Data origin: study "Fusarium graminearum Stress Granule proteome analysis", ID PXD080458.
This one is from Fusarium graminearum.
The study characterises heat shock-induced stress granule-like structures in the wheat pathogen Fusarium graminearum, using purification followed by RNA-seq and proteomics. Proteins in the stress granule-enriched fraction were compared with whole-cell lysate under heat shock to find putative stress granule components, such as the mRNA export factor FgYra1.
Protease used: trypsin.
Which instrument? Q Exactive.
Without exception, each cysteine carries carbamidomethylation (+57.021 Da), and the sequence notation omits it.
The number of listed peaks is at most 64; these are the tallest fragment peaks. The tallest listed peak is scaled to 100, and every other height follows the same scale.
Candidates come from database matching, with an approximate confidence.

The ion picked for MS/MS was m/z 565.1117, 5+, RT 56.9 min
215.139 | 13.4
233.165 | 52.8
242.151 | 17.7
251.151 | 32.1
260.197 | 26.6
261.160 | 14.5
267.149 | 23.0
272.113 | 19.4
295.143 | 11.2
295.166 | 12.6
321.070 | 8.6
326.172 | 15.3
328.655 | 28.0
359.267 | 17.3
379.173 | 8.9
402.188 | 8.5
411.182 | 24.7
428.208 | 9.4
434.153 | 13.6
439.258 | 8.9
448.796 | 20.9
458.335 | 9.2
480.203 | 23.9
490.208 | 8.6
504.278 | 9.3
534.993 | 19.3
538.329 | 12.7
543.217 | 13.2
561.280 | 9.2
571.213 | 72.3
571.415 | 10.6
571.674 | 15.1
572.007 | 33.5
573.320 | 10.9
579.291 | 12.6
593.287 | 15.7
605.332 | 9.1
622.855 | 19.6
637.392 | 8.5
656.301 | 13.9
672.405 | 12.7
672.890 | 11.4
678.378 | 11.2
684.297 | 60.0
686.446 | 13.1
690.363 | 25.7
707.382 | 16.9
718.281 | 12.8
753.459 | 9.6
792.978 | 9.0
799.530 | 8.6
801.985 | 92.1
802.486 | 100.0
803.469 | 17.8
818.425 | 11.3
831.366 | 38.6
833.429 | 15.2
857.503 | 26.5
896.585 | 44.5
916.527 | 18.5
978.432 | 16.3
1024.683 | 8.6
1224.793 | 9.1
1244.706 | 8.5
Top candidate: IHCCLFFIQPSGHSLKPIDIVVLK (99%)
Mods: only the fixed ones
Monoisotopic mass: 2820.5183 Da
Precursor mass error: +1.4 ppm
Matched intensity: 68%
Stretches of unproven order: I1-H2, I8-Q9, S11-H13, S14-L15, L23-K24
Assignments: 233.165 internal-LF-CO, 242.151 internal-IQ, 251.151 b2, 260.197 y2, 261.160 internal-LF, 267.149 internal-FF-CO, 295.143 internal-FF, 321.070 internal-CC, 326.172 internal-PID, 359.267 y3, 379.173 internal-PSGH, 411.182 b3, 434.153 internal-CCL, 439.258 internal-PIDI, 448.796 y8²⁺, 458.335 y4, 534.993 y15³⁺, 543.217 a4, 571.213 b4, 571.415 y5, 579.291 internal-PSGHSL, 637.392 internal-PIDIVV, 656.301 a5, 684.297 b5, 686.446 y6, 753.459 y14²⁺, 792.978 y15-H2O²⁺, 799.530 y7, 801.985 y15²⁺, 802.486 y15²⁺ isotope, 831.366 b6, 857.503 y16-NH3²⁺, 896.585 y8, 978.432 b7, 1024.683 y9, 1224.793 y11